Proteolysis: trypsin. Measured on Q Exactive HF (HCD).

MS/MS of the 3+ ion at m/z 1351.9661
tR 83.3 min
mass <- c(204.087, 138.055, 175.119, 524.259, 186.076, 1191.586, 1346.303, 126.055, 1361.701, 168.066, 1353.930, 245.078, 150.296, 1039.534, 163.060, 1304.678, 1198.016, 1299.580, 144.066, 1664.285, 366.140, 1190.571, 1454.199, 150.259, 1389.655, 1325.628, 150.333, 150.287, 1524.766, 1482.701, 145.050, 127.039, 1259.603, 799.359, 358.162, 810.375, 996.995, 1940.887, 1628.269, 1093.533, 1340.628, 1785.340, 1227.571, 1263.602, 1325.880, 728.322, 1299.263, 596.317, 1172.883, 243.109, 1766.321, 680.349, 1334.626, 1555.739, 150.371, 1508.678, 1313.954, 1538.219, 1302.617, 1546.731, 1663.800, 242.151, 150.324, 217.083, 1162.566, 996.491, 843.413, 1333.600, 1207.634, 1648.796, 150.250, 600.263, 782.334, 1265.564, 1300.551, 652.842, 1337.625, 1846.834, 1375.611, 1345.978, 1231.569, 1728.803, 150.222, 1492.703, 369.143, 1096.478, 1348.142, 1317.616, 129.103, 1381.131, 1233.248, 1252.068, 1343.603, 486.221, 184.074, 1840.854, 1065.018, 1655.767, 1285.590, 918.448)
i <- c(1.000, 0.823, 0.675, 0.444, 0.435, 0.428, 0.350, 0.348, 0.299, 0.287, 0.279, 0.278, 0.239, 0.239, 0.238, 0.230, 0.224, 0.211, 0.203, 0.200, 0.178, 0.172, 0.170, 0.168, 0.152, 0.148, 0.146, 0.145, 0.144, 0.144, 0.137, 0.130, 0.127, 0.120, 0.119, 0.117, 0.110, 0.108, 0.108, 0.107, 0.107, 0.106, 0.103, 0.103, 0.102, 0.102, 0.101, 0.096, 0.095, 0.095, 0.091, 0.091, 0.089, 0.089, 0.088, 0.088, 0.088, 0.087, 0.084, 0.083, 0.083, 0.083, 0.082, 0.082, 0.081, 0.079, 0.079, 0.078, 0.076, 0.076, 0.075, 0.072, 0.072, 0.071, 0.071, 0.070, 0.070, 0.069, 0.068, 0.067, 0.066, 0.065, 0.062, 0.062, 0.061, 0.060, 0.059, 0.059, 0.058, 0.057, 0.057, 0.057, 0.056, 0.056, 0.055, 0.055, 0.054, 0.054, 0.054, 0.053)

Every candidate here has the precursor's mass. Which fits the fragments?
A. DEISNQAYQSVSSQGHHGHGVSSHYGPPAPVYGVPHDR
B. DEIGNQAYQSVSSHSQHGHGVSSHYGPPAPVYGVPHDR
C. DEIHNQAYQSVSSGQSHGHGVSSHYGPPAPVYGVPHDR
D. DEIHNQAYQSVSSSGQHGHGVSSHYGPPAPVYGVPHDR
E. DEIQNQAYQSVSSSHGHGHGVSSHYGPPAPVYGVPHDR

Answer: E

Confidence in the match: firm
What each peak is:
ion	m/z
y1	175.119
a2	217.083
b2	245.078
b3	358.162
b4	486.221
y4	524.259
b5	600.263
y12^2	652.842
y6	680.349
b6	728.322
b7-NH3	782.334
b7	799.359
y7	843.413
y17^2	918.448
y19^2	996.491
y19^2 13C	996.995
y9	1039.534
y20^2	1065.018
y21^2	1093.533
y23^2	1190.571
y11	1207.634
b24^2	1265.564
y25^2	1302.617
y12	1304.678
y26-NH3^2	1337.625
y13	1361.701
b26^2	1375.611
y27-NH3^2	1381.131
y27^2	1389.655
y29^2	1482.701
y14	1524.766
y30-NH3^2	1538.219
y30^2	1546.731
y31^2	1628.269